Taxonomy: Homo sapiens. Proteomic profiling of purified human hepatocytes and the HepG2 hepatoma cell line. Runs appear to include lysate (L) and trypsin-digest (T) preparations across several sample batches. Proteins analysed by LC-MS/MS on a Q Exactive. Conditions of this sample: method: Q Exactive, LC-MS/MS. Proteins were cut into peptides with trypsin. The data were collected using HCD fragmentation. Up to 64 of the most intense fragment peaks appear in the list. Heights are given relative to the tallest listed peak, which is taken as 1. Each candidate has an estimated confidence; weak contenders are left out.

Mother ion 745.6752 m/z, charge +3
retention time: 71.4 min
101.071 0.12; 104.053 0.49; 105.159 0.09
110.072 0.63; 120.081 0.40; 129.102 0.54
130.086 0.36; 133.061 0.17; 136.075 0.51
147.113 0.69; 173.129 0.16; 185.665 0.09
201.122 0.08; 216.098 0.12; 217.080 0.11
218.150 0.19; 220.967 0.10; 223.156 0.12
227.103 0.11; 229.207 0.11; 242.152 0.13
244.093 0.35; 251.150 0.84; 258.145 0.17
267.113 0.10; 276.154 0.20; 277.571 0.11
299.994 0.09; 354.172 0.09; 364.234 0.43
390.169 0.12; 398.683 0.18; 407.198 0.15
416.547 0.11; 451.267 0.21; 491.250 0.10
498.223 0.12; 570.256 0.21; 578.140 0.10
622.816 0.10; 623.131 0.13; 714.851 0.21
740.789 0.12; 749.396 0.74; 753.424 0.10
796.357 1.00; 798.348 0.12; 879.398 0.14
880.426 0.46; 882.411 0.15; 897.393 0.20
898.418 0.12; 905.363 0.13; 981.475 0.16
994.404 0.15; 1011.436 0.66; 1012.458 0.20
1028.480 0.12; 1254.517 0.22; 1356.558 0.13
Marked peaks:
y1	147.113
y2	276.154
y3	407.198
y4	570.256
y6	796.357
y6²⁺	398.683
y7	897.393
y8	1011.436
y10	1254.517
b2	251.150
b3	364.234
b4	451.267
b7	749.396
b8	880.426
b9	981.475
b9²⁺	491.250
y1-H2O	129.102
y1-NH3	130.086
y2-H2O	258.145
y3-NH3	390.169
y7-H2O	879.398
y8-NH3	994.404
a2	223.156
int(IS-CO)	173.129
int(IS)	201.122
int(NT)	216.098
int(TN[Deamidated])	217.080
int(PE)	227.103
int(N[Deamidated]Q)	244.093
Q immonium	101.071
M immonium	104.053
H immonium	110.072
Y immonium	136.075
Best match: LHISPSNMTN[Deamidated]QNTPEYMEK
Confidence: low, 50%
Next best: LHISPSNMTNQ[Deamidated]NTPEYMEK (low, 40%)
The peaks do not settle the modification site.